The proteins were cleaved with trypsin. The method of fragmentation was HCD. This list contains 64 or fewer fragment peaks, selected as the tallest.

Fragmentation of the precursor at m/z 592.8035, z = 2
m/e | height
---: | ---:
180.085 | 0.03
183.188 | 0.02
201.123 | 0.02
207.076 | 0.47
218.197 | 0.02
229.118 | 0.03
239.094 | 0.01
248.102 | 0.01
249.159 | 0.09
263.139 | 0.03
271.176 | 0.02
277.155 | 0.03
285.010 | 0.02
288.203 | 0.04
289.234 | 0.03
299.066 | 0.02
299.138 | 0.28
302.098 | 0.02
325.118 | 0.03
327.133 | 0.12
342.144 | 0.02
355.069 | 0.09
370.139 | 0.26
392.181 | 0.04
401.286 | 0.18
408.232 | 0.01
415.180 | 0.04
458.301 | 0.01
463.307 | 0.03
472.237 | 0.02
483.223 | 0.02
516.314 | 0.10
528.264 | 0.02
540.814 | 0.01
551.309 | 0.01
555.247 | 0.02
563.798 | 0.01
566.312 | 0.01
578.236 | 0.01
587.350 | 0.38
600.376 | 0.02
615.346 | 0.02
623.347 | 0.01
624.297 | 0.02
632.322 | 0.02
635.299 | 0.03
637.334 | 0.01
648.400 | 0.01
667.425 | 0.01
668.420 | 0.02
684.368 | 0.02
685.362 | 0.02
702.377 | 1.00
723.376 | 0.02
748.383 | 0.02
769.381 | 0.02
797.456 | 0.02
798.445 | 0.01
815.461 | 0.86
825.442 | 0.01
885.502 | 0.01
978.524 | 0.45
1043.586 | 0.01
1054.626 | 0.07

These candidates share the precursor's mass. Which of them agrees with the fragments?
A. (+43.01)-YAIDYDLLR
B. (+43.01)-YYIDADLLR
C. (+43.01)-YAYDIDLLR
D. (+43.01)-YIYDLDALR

Option B, (+43.01)-YYIDADLLR.

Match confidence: very high, 99%
Matched peaks: 288.203 = y2 +LR, 401.286 = y3 +L, 516.314 = y4 +D, 587.350 = y5 +A, 702.377 = y6 +D, 815.461 = y7 +I, 408.232 = y7 2+, 978.524 = y8 +Y, 207.076 = b1 +(+43.01)-Y, 370.139 = b2 +Y, 483.223 = b3 +I, 271.176 = y2-NH3, 684.368 = y6-H2O, 797.456 = y7-H2O, 342.144 = a2, 201.123 = int(ID-CO), 229.118 = int(ID), 249.159 = int(YI-CO), 277.155 = int(YI), 302.098 = int(DAD), 392.181 = int(YID), 415.180 = int(IDAD)